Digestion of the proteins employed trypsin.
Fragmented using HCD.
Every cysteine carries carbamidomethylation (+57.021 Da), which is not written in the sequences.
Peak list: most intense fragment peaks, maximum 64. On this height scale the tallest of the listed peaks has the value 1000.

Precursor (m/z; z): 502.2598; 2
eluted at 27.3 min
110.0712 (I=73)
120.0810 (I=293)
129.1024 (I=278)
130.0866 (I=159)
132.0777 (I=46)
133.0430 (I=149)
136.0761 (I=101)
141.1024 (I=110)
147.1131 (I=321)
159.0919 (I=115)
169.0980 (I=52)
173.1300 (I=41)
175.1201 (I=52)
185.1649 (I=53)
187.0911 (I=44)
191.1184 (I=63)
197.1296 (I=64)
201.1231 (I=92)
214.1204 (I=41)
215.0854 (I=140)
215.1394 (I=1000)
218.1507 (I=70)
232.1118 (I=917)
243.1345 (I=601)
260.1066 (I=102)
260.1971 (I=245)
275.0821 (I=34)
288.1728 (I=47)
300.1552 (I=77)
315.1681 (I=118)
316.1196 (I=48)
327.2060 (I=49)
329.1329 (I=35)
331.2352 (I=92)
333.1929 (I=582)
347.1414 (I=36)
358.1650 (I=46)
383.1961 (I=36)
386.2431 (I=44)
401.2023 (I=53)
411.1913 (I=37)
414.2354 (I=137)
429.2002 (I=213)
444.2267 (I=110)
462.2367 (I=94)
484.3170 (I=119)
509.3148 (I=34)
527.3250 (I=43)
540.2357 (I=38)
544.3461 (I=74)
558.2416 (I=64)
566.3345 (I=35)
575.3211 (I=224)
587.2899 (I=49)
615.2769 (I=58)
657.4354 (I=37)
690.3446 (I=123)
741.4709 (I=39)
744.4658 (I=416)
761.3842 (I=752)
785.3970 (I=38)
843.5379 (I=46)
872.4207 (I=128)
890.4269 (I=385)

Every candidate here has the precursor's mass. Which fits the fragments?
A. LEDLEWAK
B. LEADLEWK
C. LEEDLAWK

Selected: B, LEADLEWK.

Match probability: 99%
Annotation: [(129.1024, "y1-H2O+"), (130.0866, "y1-NH3+"), (147.1131, "y1+"), (159.0919, "imm. W"), (215.1394, "a2+"), (243.1345, "b2+"), (300.1552, "ADL internal"), (333.1929, "y2+"), (401.2023, "a4+"), (411.1913, "b4-H2O+"), (429.2002, "b4+"), (444.2267, "y3-H2O+"), (462.2367, "y3+"), (575.3211, "y4+"), (690.3446, "y5+"), (761.3842, "y6+"), (872.4207, "y7-H2O+"), (890.4269, "y7+")]
Looks chimeric with: CVSINVLAK, 2+, precursor 502.28. Ions: y2+ 218.1507, b2+ 260.1066, y3+ 331.2352, b3+ 347.1414, y5+ 544.3461, y6+ 657.4354, y7+ 744.4658